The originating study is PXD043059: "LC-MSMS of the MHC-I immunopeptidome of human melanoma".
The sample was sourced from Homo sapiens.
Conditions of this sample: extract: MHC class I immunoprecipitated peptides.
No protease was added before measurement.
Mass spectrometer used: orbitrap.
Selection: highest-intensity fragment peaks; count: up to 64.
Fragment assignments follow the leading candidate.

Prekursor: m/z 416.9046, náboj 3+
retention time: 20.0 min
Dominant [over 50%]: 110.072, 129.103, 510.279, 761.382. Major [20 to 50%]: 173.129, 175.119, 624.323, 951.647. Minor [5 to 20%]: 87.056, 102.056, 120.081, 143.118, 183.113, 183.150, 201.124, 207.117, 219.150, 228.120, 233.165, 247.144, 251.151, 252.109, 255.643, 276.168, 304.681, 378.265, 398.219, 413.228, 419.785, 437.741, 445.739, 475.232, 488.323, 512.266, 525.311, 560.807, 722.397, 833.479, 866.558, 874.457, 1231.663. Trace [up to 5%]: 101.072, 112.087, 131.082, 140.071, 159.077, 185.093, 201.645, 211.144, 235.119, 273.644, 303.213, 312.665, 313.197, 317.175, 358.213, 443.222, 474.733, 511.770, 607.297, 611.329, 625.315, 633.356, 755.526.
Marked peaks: 175.119 -> y1 | 276.168 -> y2 | 413.228 -> y3 | 207.117 -> y3^2 | 510.279 -> y4 | 255.643 -> y4^2 | 624.323 -> y5 | 312.665 -> y5^2 | 761.382 -> y6 | 874.457 -> y7 | 437.741 -> y7^2 | 560.807 -> y9^2 | 488.323 -> b4 | 313.197 -> b5^2 | 607.297 -> y5-NH3 | 211.144 -> b2-NH3 | 358.213 -> b3-NH3 | 304.681 -> b5-NH3^2 | 722.397 -> b6-NH3 | 219.150 -> VF-CO internal | 235.119 -> PH internal | 247.144 -> VF internal | 251.151 -> IH internal | 252.109 -> HN internal | 398.219 -> FIH internal | 512.266 -> FIHN internal | 87.056 -> immonium N | 110.072 -> immonium H | 112.087 -> immonium R-NH3 | 120.081 -> immonium F
Interpretation: KVFIHNPHTR (0.99)
PTMs: none
Formula: C57H89N19O13
Monoisotopic mass: 1247.6887 Da
Mass error: +2.6 ppm
Share of listed intensity explained: 60%
Cleavages seen: 8 of 9
Observed mass: 1247.692 Da